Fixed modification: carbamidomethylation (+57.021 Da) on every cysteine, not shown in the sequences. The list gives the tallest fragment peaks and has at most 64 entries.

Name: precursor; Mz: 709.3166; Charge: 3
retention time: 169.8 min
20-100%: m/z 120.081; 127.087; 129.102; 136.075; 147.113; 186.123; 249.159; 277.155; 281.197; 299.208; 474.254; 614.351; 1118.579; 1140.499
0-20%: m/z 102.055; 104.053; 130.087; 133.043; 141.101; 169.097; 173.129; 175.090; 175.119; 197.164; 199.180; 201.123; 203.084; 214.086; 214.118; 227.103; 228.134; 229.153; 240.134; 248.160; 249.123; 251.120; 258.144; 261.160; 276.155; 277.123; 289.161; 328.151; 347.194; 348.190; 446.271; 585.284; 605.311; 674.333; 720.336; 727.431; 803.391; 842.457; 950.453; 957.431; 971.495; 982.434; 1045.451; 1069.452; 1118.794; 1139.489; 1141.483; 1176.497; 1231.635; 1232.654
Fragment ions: 147.113 is y1 +K, 248.160 is y2 +T, 474.254 is y4 +PE, 674.333 is y6 +AE, 950.453 is y8 +FE, 203.084 is b2 +AM, 1045.451 is b9, 1176.497 is b10 +M, 129.102 is y1-H2O, 130.087 is y1-NH3, 585.284 is y5-H2O, 175.090 is a2, 328.151 is internal-PET, 102.055 is imm(E), 104.053 is imm(M), 120.081 is imm(F)
Candidate peptides:
- AMNQEKDLDMFEAEPETK, probability 90%
Calculated mass: 2124.9344 Da
Matched intensity: 34%
Cleavages seen: 7 of 17
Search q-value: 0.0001
Protein match: Retinol dehydrogenase 8 (TRIADDRAFT_63470, B3RJC7)
Position in protein: 196-213
Neutral mass: 2124.928 Da

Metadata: Origin (species): Trichoplax sp. H2. Conditions of this sample: material: whole animals. Proteolytic enzyme: trypsin. Data were collected with HCD fragmentation on Q Exactive.